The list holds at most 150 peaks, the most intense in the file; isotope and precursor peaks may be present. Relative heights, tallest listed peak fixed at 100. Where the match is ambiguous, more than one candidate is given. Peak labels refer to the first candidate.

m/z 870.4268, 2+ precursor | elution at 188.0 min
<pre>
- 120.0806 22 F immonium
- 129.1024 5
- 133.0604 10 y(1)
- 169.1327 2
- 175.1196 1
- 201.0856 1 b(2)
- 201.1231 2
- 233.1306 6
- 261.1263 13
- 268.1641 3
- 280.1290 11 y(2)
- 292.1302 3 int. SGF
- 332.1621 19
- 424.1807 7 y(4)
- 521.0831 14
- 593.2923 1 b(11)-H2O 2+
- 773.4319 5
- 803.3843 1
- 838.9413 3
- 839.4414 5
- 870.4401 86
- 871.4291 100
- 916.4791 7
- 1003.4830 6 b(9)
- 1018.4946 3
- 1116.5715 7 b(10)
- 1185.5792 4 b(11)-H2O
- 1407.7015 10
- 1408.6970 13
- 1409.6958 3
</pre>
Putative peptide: AEPKTDVDFISISGFN - 0.90
Mods: none; Monoisotopic mass: 1738.8414 Da; Mass error: -1.3 ppm; Backbone bonds with an ion: 6 of 15; From protein: Glycerol-3-phosphate dehydrogenase [NAD(P)+] (gpsA, Q88FC9); Neutral mass: 1738.839 Da

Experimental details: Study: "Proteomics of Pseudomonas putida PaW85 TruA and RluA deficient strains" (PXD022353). Origin (species): Pseudomonas putida KT2440. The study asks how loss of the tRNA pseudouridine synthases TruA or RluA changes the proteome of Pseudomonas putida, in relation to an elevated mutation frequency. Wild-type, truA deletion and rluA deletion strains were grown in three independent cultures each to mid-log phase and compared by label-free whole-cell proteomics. Digestion of the proteins employed trypsin. MS/MS acquired on LTQ Orbitrap XL.